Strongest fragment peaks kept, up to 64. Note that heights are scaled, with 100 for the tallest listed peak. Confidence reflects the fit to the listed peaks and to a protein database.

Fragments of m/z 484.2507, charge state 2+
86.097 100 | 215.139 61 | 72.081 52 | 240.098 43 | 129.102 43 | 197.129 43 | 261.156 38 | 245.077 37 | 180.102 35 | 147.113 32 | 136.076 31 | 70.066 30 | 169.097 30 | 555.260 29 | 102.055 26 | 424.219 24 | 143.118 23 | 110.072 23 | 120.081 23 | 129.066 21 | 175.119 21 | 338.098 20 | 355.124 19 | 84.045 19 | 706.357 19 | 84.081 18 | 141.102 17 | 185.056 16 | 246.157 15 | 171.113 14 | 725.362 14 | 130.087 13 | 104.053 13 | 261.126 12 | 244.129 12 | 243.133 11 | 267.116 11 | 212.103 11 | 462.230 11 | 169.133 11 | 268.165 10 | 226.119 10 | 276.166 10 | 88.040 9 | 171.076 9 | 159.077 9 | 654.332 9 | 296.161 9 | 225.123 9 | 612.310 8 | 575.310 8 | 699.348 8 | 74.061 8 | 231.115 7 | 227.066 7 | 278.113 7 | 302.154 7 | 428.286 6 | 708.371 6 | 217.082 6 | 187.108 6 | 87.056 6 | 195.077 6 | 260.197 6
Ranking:
  ELAVMYNK: confident, 99%
Elemental formula: C43H70N10O13S | Precursor mass error: +2.5 ppm | Matched intensity: 47% | Cleavages seen: 6 of 7 | Measured neutral mass: 966.487 Da | Residues the ladder does not order: E1-L2
Identified fragments: 72.08 -> V immonium, 84.05 -> E-H2O immonium, 84.08 -> K-NH3 immonium, 86.10 -> L/I immonium, 87.06 -> N immonium, 102.06 -> a1, 104.05 -> M immonium, 129.10 -> y1-H2O, 130.09 -> y1-NH3, 136.08 -> Y immonium, 147.11 -> y1, 215.14 -> a2, 225.12 -> b2-H2O, 243.13 -> b2, 244.13 -> y2-NH3, 261.16 -> y2, 296.16 -> b3-H2O, 302.15 -> internal AVM, 424.22 -> y3, 555.26 -> y4, 654.33 -> y5, 725.36 -> y6

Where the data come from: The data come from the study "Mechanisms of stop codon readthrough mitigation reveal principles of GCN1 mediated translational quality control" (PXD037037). Species in the dataset: Caenorhabditis elegans and Homo sapiens. Proteolytic enzyme: trypsin. Data were collected with HCD fragmentation on Q Exactive HF.